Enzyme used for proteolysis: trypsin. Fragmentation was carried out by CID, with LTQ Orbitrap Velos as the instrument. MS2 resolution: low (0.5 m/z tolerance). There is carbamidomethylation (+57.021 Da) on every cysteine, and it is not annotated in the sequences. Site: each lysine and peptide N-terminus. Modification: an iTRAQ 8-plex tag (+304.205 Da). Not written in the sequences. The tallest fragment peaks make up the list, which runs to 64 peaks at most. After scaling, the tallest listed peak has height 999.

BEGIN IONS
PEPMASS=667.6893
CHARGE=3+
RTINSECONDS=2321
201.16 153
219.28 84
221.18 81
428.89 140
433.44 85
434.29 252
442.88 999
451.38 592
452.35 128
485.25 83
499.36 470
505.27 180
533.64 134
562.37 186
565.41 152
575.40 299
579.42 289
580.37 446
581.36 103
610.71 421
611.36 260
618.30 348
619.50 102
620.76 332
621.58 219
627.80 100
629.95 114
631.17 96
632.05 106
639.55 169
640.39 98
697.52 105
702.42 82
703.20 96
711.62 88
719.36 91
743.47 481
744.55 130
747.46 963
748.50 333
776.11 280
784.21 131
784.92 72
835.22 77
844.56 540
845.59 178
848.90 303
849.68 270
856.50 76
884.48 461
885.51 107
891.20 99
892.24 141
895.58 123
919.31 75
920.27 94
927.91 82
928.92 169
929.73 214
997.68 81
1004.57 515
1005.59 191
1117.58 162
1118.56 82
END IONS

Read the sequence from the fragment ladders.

The precursor sits at m/z 667.6893 with charge 3+, so the neutral mass is 2000.046 Da.

The y series goes from the C-terminus, and its starting value is water plus a proton (19.018):
y1 451.38: +432.36 = K(+304.21)
y2 580.37: +128.99 = E
y3 743.47: +163.10 = Y
y4 844.56: +101.09 = T
y5 1004.57: +160.01 = C(+57.02)
y6 1117.58: +113.01 = L/I
Taking the last y ion from MH+ leaves 883.47 = a gap (could be F + K(+304.21), or K(+304.21) + M(+15.99), after taking off the terminal +304.21, in either order)

For the b series, read from the N-terminus and start from a proton (1.007):
b2 505.27: +504.26 = a gap (could be A + E, or L/I + S, or T + V, after taking off the terminal +304.21, in either order)
b3 618.30: +113.03 = L/I
b4 747.46: +129.16 = E
b5 884.48: +137.02 = H
b6 997.68: +113.20 = L/I

The steps fix <gap 504.26>LEHLCTYEK, where a mass stands for residues that they leave open. I and L are not distinguished.

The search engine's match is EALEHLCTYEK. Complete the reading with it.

The gap of 504.26 is (+304.21)-EA, calculated 504.285.
Whole peptide: calculated 2000.050 Da, measured 2000.046.

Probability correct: 99%
Fragment ions: 442.88 = b5 2+, 451.38 = y1, 452.35 = y1 isotope, 499.36 = b6 2+, 505.27 = b2, 562.37 = y2-H2O, 579.42 = b7 2+, 580.37 = y2, 581.36 = y2 isotope, 618.30 = b3, 627.80 = y7 2+, 629.95 = b8 2+, 702.42 = b9-H2O 2+, 711.62 = b9 2+, 743.47 = y3, 744.55 = y3 isotope, 747.46 = b4, 748.50 = b4 isotope, 844.56 = y4, 845.59 = y4 isotope, 856.50 = a5, 884.48 = b5, 885.51 = b5 isotope, 997.68 = b6, 1004.57 = y5, 1005.59 = y5 isotope, 1117.58 = y6, 1118.56 = y6 isotope